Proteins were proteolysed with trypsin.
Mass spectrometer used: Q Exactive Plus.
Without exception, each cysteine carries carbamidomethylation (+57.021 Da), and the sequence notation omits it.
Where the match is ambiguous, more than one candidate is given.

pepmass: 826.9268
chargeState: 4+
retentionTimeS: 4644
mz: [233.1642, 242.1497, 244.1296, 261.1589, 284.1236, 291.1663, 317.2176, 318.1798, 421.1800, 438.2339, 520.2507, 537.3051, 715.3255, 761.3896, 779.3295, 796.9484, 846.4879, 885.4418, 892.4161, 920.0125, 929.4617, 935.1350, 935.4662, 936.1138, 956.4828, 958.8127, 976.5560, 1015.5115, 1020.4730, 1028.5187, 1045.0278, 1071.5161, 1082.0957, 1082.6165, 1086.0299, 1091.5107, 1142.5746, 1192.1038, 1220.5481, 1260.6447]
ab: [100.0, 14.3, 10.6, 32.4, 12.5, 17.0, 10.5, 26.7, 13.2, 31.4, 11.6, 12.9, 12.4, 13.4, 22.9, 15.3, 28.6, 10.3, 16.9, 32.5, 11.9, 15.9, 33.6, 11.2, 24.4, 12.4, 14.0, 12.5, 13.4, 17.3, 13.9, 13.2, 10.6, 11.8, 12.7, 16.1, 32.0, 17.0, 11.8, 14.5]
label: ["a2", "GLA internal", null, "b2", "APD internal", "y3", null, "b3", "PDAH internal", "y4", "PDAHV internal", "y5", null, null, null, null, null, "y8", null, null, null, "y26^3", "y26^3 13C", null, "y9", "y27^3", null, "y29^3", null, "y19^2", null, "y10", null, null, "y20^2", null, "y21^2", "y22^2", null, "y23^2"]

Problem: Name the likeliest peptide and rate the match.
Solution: FLGLAPDAHVIDSTVREEVALDANSFVFGSK
Reliability: 99%
Other candidates: none

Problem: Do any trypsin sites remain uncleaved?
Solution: 1 left uncut: after R16.

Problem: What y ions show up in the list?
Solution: y3, y4, y5, y8, y9, y10, y19, y20, y21, y22, y23, y26, y27 and y29.

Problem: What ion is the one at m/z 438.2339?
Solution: Ion y4 is the peak at m/z 438.2339: the last 4 residues (FGSK), charge 1+.

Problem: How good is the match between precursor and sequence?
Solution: Expected m/z 826.9267; deviation +0.2 ppm.